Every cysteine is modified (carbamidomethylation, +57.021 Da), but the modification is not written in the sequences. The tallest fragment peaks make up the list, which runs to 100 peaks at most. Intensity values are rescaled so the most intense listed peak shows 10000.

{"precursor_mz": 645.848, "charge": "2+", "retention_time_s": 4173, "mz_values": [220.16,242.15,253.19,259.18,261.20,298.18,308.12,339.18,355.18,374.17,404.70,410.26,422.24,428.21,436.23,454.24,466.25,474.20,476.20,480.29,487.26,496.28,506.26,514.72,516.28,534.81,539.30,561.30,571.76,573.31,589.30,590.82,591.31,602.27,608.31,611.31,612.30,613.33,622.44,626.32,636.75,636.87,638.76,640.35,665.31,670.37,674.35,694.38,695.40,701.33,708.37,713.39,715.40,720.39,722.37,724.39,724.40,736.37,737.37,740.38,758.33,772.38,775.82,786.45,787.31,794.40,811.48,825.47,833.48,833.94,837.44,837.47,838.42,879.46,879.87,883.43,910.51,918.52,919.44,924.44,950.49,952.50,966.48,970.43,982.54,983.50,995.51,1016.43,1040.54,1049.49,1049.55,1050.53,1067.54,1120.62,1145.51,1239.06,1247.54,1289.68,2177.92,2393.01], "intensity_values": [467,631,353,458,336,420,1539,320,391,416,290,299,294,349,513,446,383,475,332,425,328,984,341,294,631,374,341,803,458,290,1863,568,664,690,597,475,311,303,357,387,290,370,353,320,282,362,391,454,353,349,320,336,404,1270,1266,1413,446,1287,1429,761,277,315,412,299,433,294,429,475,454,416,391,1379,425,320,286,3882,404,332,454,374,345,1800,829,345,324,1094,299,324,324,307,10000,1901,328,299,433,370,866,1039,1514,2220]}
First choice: LGAPDLLDSVYK
ID confidence: firm, 99%
Calculated monoisotopic mass: 1289.6867 Da
Intensity explained: 28%
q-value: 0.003
Residues the ladder does not order: G2-A3, S9-K12
Peak annotations: b3 (242.15), y4 (496.28), y9-H2O 2+ (516.28), y11 2+ (589.30), y5 (611.31), y6 (724.39), y7 (837.47), y8 (952.50), y9 (1049.55)

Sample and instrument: Origin (species): Adineta vaga. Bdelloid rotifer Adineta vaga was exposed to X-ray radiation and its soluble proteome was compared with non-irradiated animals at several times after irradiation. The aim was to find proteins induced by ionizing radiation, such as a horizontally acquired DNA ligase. The sample: material: whole animal soluble protein extract. The enzyme used for digestion was trypsin. What were the spectra measured on? timsTOF Pro.